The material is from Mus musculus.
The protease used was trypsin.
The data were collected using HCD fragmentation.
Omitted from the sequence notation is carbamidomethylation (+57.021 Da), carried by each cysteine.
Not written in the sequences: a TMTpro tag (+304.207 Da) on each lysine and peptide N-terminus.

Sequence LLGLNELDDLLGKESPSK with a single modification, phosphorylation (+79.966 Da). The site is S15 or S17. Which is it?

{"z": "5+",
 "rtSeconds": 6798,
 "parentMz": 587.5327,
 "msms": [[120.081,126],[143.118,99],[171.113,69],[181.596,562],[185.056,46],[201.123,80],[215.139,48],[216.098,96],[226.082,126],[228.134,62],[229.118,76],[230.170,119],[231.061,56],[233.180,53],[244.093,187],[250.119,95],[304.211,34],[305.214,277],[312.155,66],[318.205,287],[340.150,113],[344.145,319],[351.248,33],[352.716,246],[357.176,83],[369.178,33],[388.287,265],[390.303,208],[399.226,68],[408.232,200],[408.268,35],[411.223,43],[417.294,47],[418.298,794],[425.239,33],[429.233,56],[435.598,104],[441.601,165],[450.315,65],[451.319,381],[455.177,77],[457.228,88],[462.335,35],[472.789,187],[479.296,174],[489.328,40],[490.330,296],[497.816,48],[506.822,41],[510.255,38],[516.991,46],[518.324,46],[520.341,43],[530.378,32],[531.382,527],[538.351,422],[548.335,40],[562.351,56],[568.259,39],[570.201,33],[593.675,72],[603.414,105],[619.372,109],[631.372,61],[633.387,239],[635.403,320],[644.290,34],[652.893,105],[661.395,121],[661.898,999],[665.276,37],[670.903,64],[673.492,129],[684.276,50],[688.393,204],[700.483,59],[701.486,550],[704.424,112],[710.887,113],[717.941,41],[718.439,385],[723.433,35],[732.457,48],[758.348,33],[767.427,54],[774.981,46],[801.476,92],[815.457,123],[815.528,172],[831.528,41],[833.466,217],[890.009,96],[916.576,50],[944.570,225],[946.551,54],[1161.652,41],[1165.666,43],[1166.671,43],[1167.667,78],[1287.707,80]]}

Ion(s) y(3)(2+) at 318.205, y(2) at 538.351 and y(3) at 635.403: match for S15, no match for S17. The modification is on S15: LLGLNELDDLLGKES[+79.9663]PSK.

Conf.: 99%
Explained peaks: {"143.118": "internal LG-CO", "171.113": "internal LG", "201.123": "internal LD-CO", "216.098": "internal NE-CO", "226.082": "internal NE-H2O", "228.134": "internal LN", "229.118": "internal LD", "231.061": "internal DD", "244.093": "internal NE", "305.214": "intact tag", "318.205": "y(3)(2+)", "344.145": "internal LDD", "352.716": "y(4)-H3PO4(2+)", "357.176": "internal LNE", "390.303": "a(1)", "399.226": "internal DLLG", "418.298": "b(1)", "451.319": "y(1)", "457.228": "internal LDDL", "462.335": "internal GK-CO", "490.330": "internal GK", "520.341": "y(2)-H2O", "531.382": "b(2)", "538.351": "y(2)", "562.351": "internal KE", "603.414": "internal LGK", "619.372": "internal GKE", "633.387": "y(6)-H3PO4(2+)", "635.403": "y(3)", "661.898": "y(7)-H3PO4(2+)", "673.492": "a(4)", "701.486": "b(4)", "704.424": "y(4)-H3PO4", "710.887": "y(7)(2+)", "718.439": "y(8)-H3PO4(2+)", "732.457": "internal LGKE", "767.427": "y(8)(2+)", "774.981": "y(9)-H3PO4(2+)", "815.457": "y(9)-NH3(2+)", "815.528": "b(5)", "833.466": "y(5)-H3PO4", "890.009": "y(11)-H3PO4(2+)", "916.576": "a(6)", "944.570": "b(6)", "946.551": "y(12)-H3PO4(2+)", "1287.707": "b(9)"}